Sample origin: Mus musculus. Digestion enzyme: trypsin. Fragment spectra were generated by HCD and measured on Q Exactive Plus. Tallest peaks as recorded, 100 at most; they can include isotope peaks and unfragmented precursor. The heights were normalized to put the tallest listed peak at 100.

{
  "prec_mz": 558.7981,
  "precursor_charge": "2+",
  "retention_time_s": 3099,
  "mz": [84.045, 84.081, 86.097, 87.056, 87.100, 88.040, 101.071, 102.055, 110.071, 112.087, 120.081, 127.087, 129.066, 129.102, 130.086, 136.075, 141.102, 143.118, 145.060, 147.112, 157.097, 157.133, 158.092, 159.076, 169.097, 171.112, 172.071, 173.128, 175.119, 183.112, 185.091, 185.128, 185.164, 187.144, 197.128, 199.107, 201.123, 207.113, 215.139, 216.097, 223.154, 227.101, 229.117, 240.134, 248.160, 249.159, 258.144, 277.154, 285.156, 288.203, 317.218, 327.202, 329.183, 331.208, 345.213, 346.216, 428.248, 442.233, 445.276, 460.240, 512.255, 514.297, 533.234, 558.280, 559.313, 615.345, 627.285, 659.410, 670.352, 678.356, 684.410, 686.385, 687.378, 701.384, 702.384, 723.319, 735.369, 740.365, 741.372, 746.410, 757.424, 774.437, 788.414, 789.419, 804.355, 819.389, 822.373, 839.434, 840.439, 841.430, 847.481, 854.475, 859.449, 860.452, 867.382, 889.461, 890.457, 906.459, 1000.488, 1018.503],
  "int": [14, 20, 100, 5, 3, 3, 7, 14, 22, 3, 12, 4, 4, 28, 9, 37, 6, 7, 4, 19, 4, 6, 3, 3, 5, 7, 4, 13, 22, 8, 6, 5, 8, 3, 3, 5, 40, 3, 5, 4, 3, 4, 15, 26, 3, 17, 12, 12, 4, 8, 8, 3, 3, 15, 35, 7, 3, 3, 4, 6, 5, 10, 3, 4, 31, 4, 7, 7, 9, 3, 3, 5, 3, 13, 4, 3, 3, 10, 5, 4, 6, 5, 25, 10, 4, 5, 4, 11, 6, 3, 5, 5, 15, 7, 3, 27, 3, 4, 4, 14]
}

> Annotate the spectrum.
84.081 imm K-NH3; 86.097 imm L/I; 87.100 imm L/I isotope; 88.040 imm D; 129.102 y1-H2O; 130.086 y1-NH3; 145.060 b2; 147.112 y1; 216.097 int ASG; 240.134 b3-H2O; 248.160 y2; 258.144 b3; 327.202 y3-H2O; 329.183 b4; 345.213 y3; 346.216 y3 isotope; 442.233 y4-H2O; 460.240 y4; 701.384 y7; 702.384 y7 isotope; 788.414 y8; 789.419 y8 isotope; 859.449 y9; 860.452 y9 isotope

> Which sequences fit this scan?
* GSLASGALDPTK: 99%

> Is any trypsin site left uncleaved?
None.